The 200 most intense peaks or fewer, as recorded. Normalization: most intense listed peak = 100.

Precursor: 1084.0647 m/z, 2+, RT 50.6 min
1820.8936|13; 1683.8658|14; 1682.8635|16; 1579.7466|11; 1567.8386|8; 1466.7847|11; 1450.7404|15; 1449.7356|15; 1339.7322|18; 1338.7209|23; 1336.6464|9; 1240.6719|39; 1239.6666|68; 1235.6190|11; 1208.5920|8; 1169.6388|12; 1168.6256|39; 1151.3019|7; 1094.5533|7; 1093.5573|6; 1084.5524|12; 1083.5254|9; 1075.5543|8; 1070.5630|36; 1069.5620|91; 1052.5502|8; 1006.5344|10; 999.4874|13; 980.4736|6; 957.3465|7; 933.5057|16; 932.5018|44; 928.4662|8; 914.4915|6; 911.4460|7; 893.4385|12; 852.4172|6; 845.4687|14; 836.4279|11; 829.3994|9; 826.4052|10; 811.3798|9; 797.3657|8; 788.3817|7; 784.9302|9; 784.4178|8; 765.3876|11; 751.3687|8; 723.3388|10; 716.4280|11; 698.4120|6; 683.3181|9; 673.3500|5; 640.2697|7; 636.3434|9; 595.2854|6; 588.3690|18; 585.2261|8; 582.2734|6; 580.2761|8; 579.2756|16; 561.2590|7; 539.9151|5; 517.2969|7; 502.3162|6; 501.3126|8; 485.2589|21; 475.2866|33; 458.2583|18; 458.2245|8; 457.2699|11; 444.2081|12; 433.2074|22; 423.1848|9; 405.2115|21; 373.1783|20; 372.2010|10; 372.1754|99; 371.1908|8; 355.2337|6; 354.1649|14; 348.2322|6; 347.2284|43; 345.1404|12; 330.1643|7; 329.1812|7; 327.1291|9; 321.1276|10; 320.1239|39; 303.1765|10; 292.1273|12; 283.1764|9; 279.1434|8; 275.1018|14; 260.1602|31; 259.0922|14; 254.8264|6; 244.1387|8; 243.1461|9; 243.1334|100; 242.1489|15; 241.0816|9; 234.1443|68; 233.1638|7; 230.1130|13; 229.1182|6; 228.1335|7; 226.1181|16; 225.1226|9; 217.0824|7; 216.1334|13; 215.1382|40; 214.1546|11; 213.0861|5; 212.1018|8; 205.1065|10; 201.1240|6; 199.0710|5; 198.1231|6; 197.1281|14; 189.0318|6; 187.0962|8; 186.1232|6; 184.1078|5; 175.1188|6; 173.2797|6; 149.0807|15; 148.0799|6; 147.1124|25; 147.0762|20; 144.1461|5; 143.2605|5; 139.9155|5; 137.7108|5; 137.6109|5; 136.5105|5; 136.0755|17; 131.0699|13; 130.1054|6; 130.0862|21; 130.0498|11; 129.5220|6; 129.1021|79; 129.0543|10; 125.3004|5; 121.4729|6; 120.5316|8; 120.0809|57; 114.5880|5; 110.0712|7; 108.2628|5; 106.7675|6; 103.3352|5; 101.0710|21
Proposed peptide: IEELN(+0.98)TQVAVHSEQIQISK, confident
Intensity explained: 63%
Bond coverage: 17 of 18
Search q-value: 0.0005
Protein: Keratin, type I cytoskeletal 19 (Krt19, P19001)
Location: 278-296
Neutral mass: 2166.115 Da
Fragment annotation:
101.0710: imm Q
110.0712: imm H
129.1021: y1-H2O
130.0862: y1-NH3
147.1124: y1
199.0710: int. N(+0.98)T-H2O
201.1240: int. IS
212.1018: int. TQ-H2O
214.1546: int. QI-CO
215.1382: a2
216.1334: y2-H2O
217.0824: int. N(+0.98)T
225.1226: b2-H2O
228.1335: int. QV
229.1182: int. LN(+0.98)
230.1130: int. TQ
234.1443: y2
241.0816: int. EE-H2O
242.1489: int. QI
243.1334: b2
244.1387: b2+i
259.0922: int. EE
327.1291: int. N(+0.98)TQ-H2O
329.1812: int. TQV
330.1643: int. LN(+0.98)T
345.1404: int. N(+0.98)TQ
347.2284: y3
348.2322: y3+i
354.1649: b3-H2O
355.2337: int. IQI
371.1908: int. EQI
372.1754: b3
373.1783: b3+i
444.2081: int. N(+0.98)TQV
457.2699: y4-H2O
458.2245: int. LN(+0.98)TQ
458.2583: y4-NH3
475.2866: y4
485.2589: b4
582.2734: b5-H2O
588.3690: y5
683.3181: b6-H2O
698.4120: y6-H2O
716.4280: y6
784.4178: y14^2
811.3798: b7-H2O
829.3994: b7
845.4687: y7
914.4915: y8-H2O
928.4662: b8
932.5018: y8
933.5057: y8+i
999.4874: b9
1069.5620: y9
1070.5630: y9+i
1075.5543: precursor-NH3^2
1168.6256: y10
1169.6388: y10+i
1235.6190: b11
1239.6666: y11
1240.6719: y11+i
1338.7209: y12
1339.7322: y12+i
1466.7847: y13
1567.8386: y14
1579.7466: b14
1682.8635: y15
1683.8658: y15+i
1820.8936: b16

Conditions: Taxon: Mus musculus. Conditions of this sample: strain: Fh1fl/fl cell line; material: cells; genotype: wild type (Fh1 floxed); time: 48 hours culture; extract: RIME immunoprecipitation, on-bead tryptic digest. Digestion protease: trypsin. MS2 spectra: HCD, acquired on Q Exactive HF.